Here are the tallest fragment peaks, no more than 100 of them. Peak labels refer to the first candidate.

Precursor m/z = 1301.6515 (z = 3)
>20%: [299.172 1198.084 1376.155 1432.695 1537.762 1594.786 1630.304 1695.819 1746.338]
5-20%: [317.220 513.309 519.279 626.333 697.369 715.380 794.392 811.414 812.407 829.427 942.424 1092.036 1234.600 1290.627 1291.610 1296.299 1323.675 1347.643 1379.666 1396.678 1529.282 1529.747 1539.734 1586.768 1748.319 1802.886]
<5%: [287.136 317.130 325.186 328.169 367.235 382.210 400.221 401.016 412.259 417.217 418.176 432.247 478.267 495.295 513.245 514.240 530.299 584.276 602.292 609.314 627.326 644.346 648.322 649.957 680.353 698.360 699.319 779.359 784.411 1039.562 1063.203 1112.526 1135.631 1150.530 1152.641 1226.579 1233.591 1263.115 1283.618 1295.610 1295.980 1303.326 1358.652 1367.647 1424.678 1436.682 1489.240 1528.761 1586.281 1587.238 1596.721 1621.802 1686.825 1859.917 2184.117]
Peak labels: 1537.762 -> y29^2, 1376.155 -> y26^2, 1594.786 -> y30^2, 299.172 -> b3, 1746.338 -> y33^2, 1630.304 -> y31^2, 1198.084 -> y21^2, 1695.819 -> y32^2, 1432.695 -> y27^2, 1290.627 -> y24^2, 317.220 -> y3, 1802.886 -> y34^2, 519.279 -> y5, 829.427 -> b8, 626.333 -> b6-H2O, 697.369 -> b7-H2O, 1347.643 -> y25^2, 715.380 -> b7, 1092.036 -> y19^2, 513.309 -> b5, 1396.678 -> y12, 812.407 -> b8-NH3, 811.414 -> b8-H2O, 1379.666 -> y12-NH3, 942.424 -> y8, 495.295 -> b5-H2O, 1152.641 -> b11, 644.346 -> b6, 627.326 -> b6-NH3, 1226.579 -> y10, 1039.562 -> b10, 1367.647 -> y26-NH3^2, 1233.591 -> y22^2, 1489.240 -> y28^2, 412.259 -> b4, 1135.631 -> b11-NH3, 698.360 -> b7-NH3, 1686.825 -> y32-H2O^2, 1621.802 -> y14-NH3, 1586.281 -> y30-NH3^2, 648.322 -> y6, 1528.761 -> y29-H2O^2, 1295.980 -> parent-NH3^3, 417.217 -> LTMA internal, 779.359 -> y7, 317.130 -> MAN internal, 1112.526 -> y9, 432.247 -> y4, 325.186 -> NPI internal, 418.176 -> TMAN internal
Suggested sequence: GQILTMANPIIGNGGAPDTTARDELGLNK[Acetyl]YMESDGIK [good]
Modified residues: acetylation on K29; Monoisotopic mass: 3901.9190 Da; Error: +3.5 ppm; Share of listed intensity explained: 75%; Bond coverage: 23 of 36; Taxon: Mus musculus; Observed mass: 3901.933 Da; Order taken from the database: G1-I3, P17-D18, T19-L25, G26-L27, G35-K37

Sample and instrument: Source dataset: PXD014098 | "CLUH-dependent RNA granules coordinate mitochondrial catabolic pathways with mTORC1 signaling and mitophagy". The analysed material came from Mus musculus. Proteins extracted in 4% SDS, acetone precipitated, reduced/alkylated, LysC/trypsin digested, SDB-RPS StageTip desalted; Easy nLC 1000 with 50 cm C18 column, 240 min gradient, Q Exactive Plus DDA top10 HCD; MaxQuant LFQ. Recorded for this sample: material: primary hepatocytes; genotype: liver-specific Cluh knockout. The enzyme used for digestion was trypsin. The fragments were produced by HCD.